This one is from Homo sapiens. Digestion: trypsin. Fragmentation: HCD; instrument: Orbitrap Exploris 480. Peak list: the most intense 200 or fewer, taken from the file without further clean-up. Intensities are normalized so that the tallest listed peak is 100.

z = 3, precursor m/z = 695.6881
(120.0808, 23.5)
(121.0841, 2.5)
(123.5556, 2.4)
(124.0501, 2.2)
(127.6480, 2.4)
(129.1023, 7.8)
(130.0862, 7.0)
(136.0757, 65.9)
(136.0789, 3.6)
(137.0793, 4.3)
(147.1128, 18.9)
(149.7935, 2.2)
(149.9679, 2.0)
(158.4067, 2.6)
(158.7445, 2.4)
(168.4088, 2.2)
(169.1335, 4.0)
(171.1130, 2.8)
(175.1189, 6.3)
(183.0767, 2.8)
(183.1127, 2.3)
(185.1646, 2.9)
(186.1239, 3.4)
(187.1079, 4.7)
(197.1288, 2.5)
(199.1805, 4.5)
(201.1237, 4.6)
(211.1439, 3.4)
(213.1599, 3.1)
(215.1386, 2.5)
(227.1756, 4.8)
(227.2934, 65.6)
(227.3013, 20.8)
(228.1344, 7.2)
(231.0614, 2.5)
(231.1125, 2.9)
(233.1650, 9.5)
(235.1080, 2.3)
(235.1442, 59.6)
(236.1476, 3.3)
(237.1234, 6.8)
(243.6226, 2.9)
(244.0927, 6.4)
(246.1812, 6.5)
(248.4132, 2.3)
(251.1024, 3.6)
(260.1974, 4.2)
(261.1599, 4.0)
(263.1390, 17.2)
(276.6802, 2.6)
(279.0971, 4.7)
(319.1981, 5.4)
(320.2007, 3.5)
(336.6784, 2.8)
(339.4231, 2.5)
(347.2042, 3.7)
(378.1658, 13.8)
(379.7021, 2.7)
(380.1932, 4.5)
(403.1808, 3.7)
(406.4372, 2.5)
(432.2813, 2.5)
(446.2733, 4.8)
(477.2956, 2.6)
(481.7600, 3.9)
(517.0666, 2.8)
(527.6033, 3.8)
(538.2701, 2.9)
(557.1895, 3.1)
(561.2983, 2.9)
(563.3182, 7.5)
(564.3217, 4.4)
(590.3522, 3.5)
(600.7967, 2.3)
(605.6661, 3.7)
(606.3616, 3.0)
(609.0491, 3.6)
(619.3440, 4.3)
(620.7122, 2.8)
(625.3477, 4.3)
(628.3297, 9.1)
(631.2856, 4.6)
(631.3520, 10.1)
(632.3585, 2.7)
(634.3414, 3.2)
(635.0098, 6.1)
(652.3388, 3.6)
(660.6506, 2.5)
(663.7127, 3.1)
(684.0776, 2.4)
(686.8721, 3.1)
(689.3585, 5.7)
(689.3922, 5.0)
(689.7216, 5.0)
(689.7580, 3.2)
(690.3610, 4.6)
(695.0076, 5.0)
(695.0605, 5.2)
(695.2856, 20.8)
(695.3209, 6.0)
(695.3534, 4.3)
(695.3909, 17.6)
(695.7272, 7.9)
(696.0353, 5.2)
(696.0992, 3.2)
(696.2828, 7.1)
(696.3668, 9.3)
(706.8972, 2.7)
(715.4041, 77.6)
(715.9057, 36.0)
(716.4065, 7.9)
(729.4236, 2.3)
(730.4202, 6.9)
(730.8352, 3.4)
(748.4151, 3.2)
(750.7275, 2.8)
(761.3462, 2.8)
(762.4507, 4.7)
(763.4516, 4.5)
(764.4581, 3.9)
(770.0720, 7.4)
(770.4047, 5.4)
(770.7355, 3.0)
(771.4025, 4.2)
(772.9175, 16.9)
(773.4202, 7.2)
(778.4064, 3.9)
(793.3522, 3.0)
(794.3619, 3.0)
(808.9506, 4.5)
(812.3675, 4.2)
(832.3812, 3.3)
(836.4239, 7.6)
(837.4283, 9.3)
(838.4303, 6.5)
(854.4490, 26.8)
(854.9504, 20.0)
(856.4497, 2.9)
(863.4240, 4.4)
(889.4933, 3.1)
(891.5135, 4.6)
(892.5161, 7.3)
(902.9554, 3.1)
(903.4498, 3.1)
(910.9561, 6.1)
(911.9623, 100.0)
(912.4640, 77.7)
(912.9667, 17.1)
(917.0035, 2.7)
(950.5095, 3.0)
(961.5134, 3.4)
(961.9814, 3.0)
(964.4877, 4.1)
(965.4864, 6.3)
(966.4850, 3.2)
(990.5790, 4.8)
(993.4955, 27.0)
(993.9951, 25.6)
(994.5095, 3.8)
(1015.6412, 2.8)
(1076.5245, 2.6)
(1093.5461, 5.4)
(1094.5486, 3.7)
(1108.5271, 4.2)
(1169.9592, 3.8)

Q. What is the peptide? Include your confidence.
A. {"VYDYDPSSLRDALSASVVK": "99%"}

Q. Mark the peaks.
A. 129.1023 = y1-H2O, 130.0862 = y1-NH3, 136.0757 = immonium Y, 137.0793 = immonium Y isotope, 147.1128 = y1, 183.1127 = int SL-H2O, 187.1079 = int SV, 201.1237 = int SL, 235.1442 = a2, 236.1476 = a2 isotope, 246.1812 = y2, 251.1024 = int YD-CO, 263.1390 = b2, 279.0971 = int YD, 378.1658 = b3, 432.2813 = y4, 557.1895 = int YDYD, 590.3522 = y6, 706.8972 = y14-NH3++, 715.4041 = y14++, 715.9057 = y14++ isotope, 716.4065 = y14++ 2nd isotope, 772.9175 = y15++, 773.4202 = y15++ isotope, 854.4490 = y16++, 854.9504 = y16++ isotope, 889.4933 = y9, 902.9554 = y17-H2O++, 903.4498 = y17-H2O++ isotope, 911.9623 = y17++, 912.4640 = y17++ isotope, 912.9667 = y17++ 2nd isotope, 993.4955 = y18++, 993.9951 = y18++ isotope

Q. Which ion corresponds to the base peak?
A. m/z 911.9623, ion y17++, the last 17 residues (DYDPSSLRDALSASVVK), charge 2+.